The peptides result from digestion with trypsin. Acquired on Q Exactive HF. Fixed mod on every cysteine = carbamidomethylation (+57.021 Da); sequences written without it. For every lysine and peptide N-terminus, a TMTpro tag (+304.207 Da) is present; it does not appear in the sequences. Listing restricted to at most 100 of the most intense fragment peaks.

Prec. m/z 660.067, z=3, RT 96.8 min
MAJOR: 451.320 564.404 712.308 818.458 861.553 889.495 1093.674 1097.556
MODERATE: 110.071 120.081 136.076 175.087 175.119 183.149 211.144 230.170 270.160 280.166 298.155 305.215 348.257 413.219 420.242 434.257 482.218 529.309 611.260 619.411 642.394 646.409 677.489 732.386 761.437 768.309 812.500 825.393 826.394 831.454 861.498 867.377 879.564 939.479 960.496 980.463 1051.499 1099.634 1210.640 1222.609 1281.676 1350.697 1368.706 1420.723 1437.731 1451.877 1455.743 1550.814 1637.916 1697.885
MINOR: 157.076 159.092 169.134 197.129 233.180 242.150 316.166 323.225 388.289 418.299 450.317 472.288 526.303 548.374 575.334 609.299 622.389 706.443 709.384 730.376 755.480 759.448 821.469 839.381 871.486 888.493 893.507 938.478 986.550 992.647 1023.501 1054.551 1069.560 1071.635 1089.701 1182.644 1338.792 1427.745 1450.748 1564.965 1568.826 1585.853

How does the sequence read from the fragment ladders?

The precursor appears at m/z 660.067 with charge 3+; its neutral mass is 1977.179 Da.

From the C-terminus, the y series, with water plus one proton (19.018) as its origin:
y1 451.320: +432.302 = K(+304.21)
y2 564.404: +113.084 = L/I
y3 677.489: +113.085 = L/I
y? 879.564: +202.075 = a gap consistent with A + M, or D + S
y? 992.647: +113.083 = L/I
y? 1089.701: +97.054 = P
From the final y ion to the full peptide (MH+): 888.49 = a gap (residues unknown)

We read the b series from the N-terminus, starting from a proton (1.007):
b1 434.257: +433.250 = E with the terminal +304.21
b3 646.409: +212.152 = a gap consistent with L/I + V
b4 761.437: +115.028 = D
b5 818.458: +57.021 = G
b6 889.495: +71.037 = A
b7 986.550: +97.055 = P
b8 1099.634: +113.084 = L/I

Sequence with mass gaps: E(212.152 Da)DGAPL(202.075 Da)LLK. L is written for L/I.

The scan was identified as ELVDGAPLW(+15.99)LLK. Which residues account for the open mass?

LV accounts for the 212.152 gap (calc. 212.152).
W(+15.99) accounts for the 202.075 gap (calc. 202.074).
The peptide's calculated mass is 1977.180 Da.

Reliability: probable, 90%
Annotated peaks:
Imm-W: 159.092
whole tag: 305.215
PLW(+15.99) internal: 413.219
b1: 434.257
y1: 451.320
PLW(+15.99)L internal: 526.303
y2: 564.404
b3: 646.409
y3: 677.489
b4: 761.437
b5: 818.458
a6: 861.498
y4-H2O: 861.553
b6-H2O: 871.486
y4: 879.564
b6: 889.495
b7: 986.550
y5: 992.647
a8: 1071.635
y6: 1089.701
b8: 1099.634